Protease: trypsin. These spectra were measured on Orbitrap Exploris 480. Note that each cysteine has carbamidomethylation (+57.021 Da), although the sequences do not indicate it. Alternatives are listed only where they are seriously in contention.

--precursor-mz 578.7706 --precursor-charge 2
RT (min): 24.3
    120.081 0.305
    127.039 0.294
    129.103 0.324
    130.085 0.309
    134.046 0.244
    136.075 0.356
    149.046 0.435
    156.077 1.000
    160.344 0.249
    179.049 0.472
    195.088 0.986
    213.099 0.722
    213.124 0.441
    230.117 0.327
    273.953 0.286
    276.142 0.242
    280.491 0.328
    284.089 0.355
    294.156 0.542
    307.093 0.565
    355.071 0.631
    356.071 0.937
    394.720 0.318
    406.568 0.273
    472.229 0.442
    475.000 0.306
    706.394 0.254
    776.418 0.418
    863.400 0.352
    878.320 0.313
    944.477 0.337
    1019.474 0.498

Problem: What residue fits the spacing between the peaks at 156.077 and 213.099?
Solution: The gap comes to 57.022. The residue that fits is glycine (G), residue mass 57.021.

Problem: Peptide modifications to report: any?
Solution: No modification to report.

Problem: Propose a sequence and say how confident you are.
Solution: HGVFVTSSEGH (confidence 0.99)

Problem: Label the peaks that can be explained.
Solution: [(120.081, "Imm-F"), (156.077, "y1"), (195.088, "b2"), (213.099, "y2"), (276.142, "b3-18"), (294.156, "b3"), (863.400, "y8"), (1019.474, "y10")]

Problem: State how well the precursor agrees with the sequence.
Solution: The mass error is -3.7 ppm, as the calculated m/z is 578.7727.

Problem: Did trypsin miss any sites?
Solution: No, none.